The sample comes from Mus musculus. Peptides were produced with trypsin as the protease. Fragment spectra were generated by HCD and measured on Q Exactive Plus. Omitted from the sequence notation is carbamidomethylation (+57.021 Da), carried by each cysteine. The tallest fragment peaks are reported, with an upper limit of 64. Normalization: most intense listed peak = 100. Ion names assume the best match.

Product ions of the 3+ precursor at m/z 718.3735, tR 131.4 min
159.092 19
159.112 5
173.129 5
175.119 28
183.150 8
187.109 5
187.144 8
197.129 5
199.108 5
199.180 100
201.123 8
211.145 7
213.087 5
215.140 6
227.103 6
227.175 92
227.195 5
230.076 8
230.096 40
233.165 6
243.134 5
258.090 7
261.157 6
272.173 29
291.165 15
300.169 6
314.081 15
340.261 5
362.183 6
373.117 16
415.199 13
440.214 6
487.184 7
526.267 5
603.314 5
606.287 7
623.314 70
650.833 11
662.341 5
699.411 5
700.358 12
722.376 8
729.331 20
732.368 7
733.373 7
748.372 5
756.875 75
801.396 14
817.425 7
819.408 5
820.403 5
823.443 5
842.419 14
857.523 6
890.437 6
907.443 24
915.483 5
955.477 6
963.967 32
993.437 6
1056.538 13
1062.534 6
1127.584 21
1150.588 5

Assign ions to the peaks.
159.092 = W immonium | 173.129 = int TV-CO | 175.119 = y1 | 197.129 = int VP | 199.180 = a2 | 201.123 = int TV | 213.087 = int DP | 227.175 = b2 | 300.169 = int LW | 340.261 = b3 | 415.199 = int LWD | 526.267 = y4 | 606.287 = y5-NH3 | 623.314 = y5 | 650.833 = y11++ | 722.376 = y6 | 748.372 = y13-NH3++ | 756.875 = y13++ | 823.443 = y7 | 907.443 = y15++ | 955.477 = y16-NH3++ | 963.967 = y16++

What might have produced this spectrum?
LILWDPDRYGTTVPYTSR
Confidence: 99%

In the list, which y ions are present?
y1, y4, y5, y6, y7, y11, y13, y15 and y16.

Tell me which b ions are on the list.
b2 and b3.